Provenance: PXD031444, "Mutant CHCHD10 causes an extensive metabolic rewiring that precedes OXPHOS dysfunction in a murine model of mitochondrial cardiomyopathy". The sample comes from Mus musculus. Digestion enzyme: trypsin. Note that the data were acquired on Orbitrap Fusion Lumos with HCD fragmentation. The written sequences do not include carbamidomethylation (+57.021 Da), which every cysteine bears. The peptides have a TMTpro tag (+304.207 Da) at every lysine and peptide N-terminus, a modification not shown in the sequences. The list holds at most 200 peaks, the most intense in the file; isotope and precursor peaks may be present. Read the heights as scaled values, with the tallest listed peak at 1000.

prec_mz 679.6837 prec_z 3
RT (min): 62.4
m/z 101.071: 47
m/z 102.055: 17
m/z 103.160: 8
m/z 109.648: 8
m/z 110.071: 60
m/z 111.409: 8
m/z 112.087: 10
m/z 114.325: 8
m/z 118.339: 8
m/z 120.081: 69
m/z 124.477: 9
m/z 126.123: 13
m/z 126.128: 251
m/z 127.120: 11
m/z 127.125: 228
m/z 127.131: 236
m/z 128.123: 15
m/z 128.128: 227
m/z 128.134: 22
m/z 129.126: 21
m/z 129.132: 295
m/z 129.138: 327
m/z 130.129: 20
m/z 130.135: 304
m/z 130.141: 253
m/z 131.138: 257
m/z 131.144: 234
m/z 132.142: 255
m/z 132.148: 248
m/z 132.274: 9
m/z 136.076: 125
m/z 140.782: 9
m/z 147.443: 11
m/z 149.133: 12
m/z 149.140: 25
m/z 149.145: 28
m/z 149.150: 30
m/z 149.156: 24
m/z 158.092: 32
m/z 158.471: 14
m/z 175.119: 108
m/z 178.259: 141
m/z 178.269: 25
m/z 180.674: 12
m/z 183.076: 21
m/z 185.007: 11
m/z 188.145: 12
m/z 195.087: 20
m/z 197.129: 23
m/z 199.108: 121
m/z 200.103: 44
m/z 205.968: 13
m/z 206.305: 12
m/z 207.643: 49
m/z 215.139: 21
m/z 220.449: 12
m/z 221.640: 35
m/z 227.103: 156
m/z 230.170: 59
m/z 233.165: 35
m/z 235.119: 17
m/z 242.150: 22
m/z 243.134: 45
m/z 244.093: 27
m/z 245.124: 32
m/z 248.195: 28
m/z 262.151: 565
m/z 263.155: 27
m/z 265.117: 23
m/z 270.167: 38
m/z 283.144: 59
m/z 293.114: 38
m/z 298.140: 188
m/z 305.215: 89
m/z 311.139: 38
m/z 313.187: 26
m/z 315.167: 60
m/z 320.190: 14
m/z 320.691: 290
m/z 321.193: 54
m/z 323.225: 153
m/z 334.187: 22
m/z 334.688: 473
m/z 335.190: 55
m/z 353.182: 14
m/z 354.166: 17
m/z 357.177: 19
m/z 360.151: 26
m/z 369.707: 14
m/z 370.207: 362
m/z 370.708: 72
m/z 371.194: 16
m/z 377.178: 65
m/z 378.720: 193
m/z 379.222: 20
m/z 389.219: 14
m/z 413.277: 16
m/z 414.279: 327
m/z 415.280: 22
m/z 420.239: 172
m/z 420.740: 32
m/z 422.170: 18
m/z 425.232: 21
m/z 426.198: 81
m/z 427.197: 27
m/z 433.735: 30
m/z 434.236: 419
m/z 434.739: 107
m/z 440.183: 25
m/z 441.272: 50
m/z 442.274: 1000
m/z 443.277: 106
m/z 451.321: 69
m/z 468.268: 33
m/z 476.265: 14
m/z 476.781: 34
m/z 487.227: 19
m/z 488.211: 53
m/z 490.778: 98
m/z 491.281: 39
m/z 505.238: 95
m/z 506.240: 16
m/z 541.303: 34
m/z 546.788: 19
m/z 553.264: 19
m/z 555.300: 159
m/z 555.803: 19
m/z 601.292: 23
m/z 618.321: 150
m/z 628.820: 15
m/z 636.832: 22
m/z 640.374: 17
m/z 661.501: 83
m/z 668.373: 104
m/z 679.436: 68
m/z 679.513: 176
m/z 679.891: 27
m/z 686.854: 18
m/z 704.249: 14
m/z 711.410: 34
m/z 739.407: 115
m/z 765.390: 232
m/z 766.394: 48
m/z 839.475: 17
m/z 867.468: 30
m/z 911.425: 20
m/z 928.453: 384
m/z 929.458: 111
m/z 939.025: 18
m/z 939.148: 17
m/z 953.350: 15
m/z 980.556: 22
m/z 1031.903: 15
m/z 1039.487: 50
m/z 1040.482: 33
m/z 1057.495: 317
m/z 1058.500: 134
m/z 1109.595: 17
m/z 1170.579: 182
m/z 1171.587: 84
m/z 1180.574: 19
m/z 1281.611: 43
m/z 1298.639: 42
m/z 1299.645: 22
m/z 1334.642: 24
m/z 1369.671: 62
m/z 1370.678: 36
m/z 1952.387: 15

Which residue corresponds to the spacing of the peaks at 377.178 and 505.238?
The residue mass of glutamine (Q) is 128.059, which matches the gap of 128.060.

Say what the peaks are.
- b1, 442.27
- y2, 262.15
- b3(2+), 334.69
- b5(2+), 434.24
- y7, 928.45
- b4(2+), 370.21
- reporter ion, 129.14
- a1, 414.28
- y8, 1057.50
- reporter ion, 130.14
- reporter ion, 129.13
- reporter ion, 131.14
- reporter ion, 132.14
- reporter ion, 130.14
- reporter ion, 126.13
- reporter ion, 132.15
- reporter ion, 127.13
- reporter ion, 131.14
- y6, 765.39
- reporter ion, 127.13
- reporter ion, 128.13
- PEA internal, 298.14
- y9, 1170.58
- b7(2+), 555.30
- PE internal, 227.10
- y5, 618.32
- y8 isotope, 1058.50
- imm Y, 136.08
- PE-CO internal, 199.11
- b4, 739.41
- y7 isotope, 929.46
- y1, 175.12
- b5(2+) isotope, 434.74
- b1 isotope, 443.28
- b3, 668.37
- b6(2+), 490.78
- y4, 505.24
- cleaved tag, 305.22
- y9 isotope, 1171.59
- PEAQ internal, 426.20
- b4(2+) isotope, 370.71
- imm F, 120.08
- y3, 377.18
- y11, 1369.67
- imm H, 110.07
- YF-CO internal, 283.14
- b3(2+) isotope, 335.19
- y4-NH3, 488.21
- y8-H2O, 1039.49
- y6 isotope, 766.39
- imm Q, 101.07
- LE internal, 243.13
- AQ internal, 200.10
- y10-NH3, 1281.61
- y10, 1298.64
- b6(2+) isotope, 491.28
- EY internal, 293.11
- b2(2+), 270.17
- YF internal, 311.14
- y11 isotope, 1370.68
- b1(2+), 221.64
- a4, 711.41
- y8-H2O isotope, 1040.48
- y2-NH3, 245.12
- y1-NH3, 158.09
- b5, 867.47
- QD internal, 244.09
- y2 isotope, 263.16
- y3-NH3, 360.15
- AQL internal, 313.19
- EYF internal, 440.18
- EY-CO internal, 265.12
- y5-NH3, 601.29
- QL internal, 242.15
- reporter ion, 128.13
- a1 isotope, 415.28
- b8(2+), 636.83
- b6, 980.56
- y10 isotope, 1299.65
- b5-H2O(2+), 425.23
- LE-CO internal, 215.14
- reporter ion, 129.13
- reporter ion, 130.13
- y7-NH3, 911.43
- b7(2+) isotope, 555.80
- y4-H2O, 487.23
- LEYF internal, 553.26
- b7-NH3(2+), 546.79
- IQD internal, 357.18
- EYF-H2O internal, 422.17
- b7, 1109.60
- a3, 640.37
- imm E, 102.06
- a5, 839.48
- QLE internal, 371.19
- y4 isotope, 506.24
- reporter ion, 128.12
- QLE-H2O internal, 353.18
- FIQ internal, 389.22
- reporter ion, 126.12
- reporter ion, 127.12
- imm R-NH3, 112.09

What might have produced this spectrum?
HPEAQLEYFIQDSR
Chance of being right: 0.99

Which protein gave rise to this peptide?
Malonate--CoA ligase ACSF3, mitochondrial (Acsf3, Q3URE1), residues 129 to 142.

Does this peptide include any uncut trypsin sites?
Missed sites: 0.

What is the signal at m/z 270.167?
The ion observed at m/z 270.167 is b2(2+). It represents the first 2 residues (HP), charge 2+.